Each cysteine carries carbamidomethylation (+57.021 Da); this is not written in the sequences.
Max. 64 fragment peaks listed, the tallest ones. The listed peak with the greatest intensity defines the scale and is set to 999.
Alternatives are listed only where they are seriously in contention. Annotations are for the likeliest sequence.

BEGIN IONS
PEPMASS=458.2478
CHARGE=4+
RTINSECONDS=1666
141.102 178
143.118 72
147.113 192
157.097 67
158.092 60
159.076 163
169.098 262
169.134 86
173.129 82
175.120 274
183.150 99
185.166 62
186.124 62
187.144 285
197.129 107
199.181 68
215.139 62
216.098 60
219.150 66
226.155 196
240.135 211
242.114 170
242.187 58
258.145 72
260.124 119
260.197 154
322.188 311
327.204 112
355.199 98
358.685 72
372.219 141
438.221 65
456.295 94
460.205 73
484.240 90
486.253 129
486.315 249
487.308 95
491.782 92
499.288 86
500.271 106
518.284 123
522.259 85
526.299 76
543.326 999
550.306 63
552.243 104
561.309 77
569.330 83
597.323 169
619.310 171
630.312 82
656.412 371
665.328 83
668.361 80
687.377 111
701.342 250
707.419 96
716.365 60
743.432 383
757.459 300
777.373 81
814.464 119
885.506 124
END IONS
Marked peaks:
- 147.11: y1
- 260.20: y2
- 518.28: y4
- 743.43: y6
- 372.22: y6++
- 814.46: y7
- 885.51: y8
- 491.78: y9++
- 499.29: b5
- 701.34: b7
- 242.19: y2-H2O
- 500.27: y4-H2O
- 777.37: b15-NH3++
- 240.14: internal PAA
- 355.20: internal PKE
- 460.21: internal KESD
- 484.24: internal PKEE
- 597.32: internal PKEEL
Interpretation: AGLKESDFPAAPKEELK
Match confidence: 0.99
Other possibilities: none
Molecular formula: C82H132N20O27 | Precursor error: +2.7 ppm | Protein: Reticulon-like protein (MMYC01_201535, A0A175WEB2) | Stretches of unproven order: A1-E5, S6-D7, P12-K13

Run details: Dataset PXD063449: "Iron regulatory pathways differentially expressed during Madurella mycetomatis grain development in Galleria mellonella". Source species: Madurella mycetomatis. Conditions of this sample: strain: MM55; material: mycelia; treatment: iron limitation; time: 7 days; medium: iron-deplete yeast nitrogen base with glucose and glutamine, pH 6.5; extract: SDS lysate, FASP tryptic digest. The peptides result from digestion with trypsin. Recorded with HCD fragmentation (instrument: Q Exactive).